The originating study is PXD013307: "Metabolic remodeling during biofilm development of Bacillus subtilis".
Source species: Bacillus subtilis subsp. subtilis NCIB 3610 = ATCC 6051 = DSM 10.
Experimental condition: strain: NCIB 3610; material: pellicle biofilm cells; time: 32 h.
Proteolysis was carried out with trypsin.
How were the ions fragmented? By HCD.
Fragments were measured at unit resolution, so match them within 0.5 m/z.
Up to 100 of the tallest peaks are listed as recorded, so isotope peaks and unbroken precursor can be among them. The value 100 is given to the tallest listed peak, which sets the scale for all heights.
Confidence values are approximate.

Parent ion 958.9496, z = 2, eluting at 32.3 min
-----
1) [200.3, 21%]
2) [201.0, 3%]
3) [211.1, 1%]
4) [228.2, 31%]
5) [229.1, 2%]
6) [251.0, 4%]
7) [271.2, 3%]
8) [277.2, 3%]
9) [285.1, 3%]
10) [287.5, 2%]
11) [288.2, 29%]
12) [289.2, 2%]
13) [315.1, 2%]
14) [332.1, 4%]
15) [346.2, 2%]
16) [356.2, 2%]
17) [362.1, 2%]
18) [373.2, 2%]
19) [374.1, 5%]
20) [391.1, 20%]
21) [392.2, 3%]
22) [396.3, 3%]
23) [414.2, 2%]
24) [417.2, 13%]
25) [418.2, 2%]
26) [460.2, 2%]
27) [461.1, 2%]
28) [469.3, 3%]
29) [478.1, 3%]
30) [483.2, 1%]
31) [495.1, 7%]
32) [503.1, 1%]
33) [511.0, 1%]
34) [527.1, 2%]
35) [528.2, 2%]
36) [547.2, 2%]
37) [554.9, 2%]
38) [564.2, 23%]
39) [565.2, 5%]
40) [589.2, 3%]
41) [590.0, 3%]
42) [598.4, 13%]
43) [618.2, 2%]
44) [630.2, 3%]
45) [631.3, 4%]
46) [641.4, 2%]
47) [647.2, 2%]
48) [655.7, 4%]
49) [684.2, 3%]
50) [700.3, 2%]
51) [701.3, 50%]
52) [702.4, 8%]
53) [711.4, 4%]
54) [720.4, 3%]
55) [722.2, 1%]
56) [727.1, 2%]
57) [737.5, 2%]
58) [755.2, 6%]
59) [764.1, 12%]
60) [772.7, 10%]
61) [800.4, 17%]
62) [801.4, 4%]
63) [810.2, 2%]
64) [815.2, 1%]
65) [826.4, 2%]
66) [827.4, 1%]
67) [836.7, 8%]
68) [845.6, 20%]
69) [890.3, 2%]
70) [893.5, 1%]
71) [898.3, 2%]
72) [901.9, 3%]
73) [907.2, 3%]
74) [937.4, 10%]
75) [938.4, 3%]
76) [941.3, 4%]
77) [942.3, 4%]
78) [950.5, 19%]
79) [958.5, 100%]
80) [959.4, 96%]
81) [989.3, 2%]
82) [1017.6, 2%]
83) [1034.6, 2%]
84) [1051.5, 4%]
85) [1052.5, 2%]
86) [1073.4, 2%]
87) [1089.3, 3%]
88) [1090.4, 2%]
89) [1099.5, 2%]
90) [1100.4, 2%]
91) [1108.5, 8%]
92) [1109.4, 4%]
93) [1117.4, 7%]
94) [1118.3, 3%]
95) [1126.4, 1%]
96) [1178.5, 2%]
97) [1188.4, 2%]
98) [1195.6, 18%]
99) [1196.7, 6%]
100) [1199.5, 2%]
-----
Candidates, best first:
1. NLYSEDSGNHVHFEIR - 0.99
Elemental formula: C83H121N25O28 | Calculated monoisotopic mass: 1915.8813 Da | Precursor error: +1.8 ppm | Cleavages seen: 13 of 15 | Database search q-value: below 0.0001 | Protein match: Stage II sporulation protein Q (spoIIQ, P71044) | Residues: 193-208 | Residues the ladder does not order: N1-L2, I15-R16
Assignments: 211.1 is b2-NH3, 228.2 is b2, 271.2 is y2-NH3, 288.2 is y2, 373.2 is b3-H2O, 374.1 is b3-NH3, 391.1 is b3, 392.2 is b3 13C, 417.2 is y3, 418.2 is y3 13C, 460.2 is b4-H2O, 478.1 is b4, 547.2 is y4-NH3, 564.2 is y4, 565.2 is y4 13C, 589.2 is b5-H2O, 598.4 is y10++, 655.7 is y11++, 701.3 is y5, 702.4 is y5 13C, 722.2 is b6, 764.1 is y13++, 800.4 is y6, 801.4 is y6 13C, 845.6 is y14++, 937.4 is y7, 938.4 is y7 13C, 1051.5 is y8, 1052.5 is y8 13C, 1099.5 is b10-H2O, 1100.4 is b10-NH3, 1108.5 is y9, 1109.4 is y9 13C, 1117.4 is b10, 1118.3 is b10 13C, 1178.5 is y10-NH3, 1188.4 is a11, 1195.6 is y10, 1196.7 is y10 13C, 1199.5 is b11-NH3